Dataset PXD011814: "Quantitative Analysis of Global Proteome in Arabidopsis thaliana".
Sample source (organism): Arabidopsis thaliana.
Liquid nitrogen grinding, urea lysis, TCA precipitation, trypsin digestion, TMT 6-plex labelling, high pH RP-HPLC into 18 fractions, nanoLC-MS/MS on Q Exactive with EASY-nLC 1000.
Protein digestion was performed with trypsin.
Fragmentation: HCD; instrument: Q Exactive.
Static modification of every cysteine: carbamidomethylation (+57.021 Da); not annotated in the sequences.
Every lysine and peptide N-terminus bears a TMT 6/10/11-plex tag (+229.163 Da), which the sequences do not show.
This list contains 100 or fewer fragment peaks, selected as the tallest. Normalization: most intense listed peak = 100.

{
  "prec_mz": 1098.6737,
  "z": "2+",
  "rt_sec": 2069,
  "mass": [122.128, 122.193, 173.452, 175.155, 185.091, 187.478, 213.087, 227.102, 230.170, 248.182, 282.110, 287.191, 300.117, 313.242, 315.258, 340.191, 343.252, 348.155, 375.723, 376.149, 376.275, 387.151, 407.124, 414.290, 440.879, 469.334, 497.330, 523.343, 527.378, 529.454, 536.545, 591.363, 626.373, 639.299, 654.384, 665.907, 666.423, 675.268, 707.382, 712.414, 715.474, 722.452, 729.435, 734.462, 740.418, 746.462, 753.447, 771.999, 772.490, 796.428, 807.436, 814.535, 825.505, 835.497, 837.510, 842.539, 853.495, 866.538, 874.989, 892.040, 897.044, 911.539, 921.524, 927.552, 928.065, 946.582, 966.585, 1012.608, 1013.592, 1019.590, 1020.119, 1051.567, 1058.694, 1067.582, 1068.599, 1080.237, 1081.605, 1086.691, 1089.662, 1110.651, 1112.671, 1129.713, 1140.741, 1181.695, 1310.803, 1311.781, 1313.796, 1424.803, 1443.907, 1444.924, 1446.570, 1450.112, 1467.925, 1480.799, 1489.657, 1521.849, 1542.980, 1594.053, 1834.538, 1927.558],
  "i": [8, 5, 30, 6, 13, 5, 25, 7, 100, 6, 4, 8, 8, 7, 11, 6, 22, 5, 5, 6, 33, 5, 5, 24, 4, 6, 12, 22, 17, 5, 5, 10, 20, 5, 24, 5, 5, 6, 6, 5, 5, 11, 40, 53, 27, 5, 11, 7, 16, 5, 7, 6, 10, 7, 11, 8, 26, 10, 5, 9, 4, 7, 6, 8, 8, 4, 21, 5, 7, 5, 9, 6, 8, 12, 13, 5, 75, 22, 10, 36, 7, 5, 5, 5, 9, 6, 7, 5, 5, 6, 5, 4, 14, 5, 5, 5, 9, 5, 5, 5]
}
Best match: LALSDKPFLVMFK, 99%
Formula: C97[13C]12H177N18[15N]3O23S
Mass error: -1.5 ppm
Share of listed intensity explained: 46%
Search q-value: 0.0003
Neutral mass: 2195.333 Da
Fragment matches:
- cleaved tag, 230.17
- a1, 315.26
- b1, 343.25
- y1, 376.28
- b2, 414.29
- y2, 523.34
- b3, 527.38
- y3, 654.38
- b8++, 665.91
- int(KPFL), 715.47
- b9++, 722.45
- b5, 729.44
- y8++, 734.46
- y4, 753.45
- b10++, 772.00
- y10++, 835.50
- b11++, 837.51
- y5, 866.54
- y11++, 892.04
- y12++, 927.55
- y6, 1013.59
- a6, 1058.69
- b6, 1086.69
- p-H2O++, 1089.66
- y7, 1110.65
- b8-NH3, 1313.80
- b9, 1443.91
- y8, 1467.93
- b10, 1542.98